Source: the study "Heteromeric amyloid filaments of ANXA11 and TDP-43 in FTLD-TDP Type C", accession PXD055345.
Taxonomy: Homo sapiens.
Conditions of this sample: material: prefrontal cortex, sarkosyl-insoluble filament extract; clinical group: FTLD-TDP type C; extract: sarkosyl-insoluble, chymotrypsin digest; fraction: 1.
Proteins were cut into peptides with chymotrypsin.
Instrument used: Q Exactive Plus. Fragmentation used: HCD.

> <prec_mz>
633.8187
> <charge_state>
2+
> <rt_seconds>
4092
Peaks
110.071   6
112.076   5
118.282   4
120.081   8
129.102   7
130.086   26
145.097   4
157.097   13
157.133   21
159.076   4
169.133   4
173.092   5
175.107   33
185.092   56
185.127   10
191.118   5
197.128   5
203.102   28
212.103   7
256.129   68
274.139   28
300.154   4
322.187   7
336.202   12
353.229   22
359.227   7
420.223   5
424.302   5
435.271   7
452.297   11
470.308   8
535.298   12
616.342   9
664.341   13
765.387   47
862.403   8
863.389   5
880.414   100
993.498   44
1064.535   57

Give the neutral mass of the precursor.
1265.623 Da, from (m/z − 1.00728) × 2.

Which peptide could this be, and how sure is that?
TTAIDTENVRF
Confidence in the match: 99%

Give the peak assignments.
120.08 is Imm-F, 145.10 is int. TA-CO, 157.13 is int. AI-CO, 173.09 is int. TA, 175.11 is a2, 185.09 is b2-H2O, 185.13 is int. AI, 203.10 is b2, 256.13 is b3-H2O, 274.14 is b3, 300.15 is int. AID, 322.19 is y2, 535.30 is y4, 664.34 is y5, 765.39 is y6, 862.40 is y7-H2O, 863.39 is y7-NH3, 880.41 is y7, 993.50 is y8, 1064.54 is y9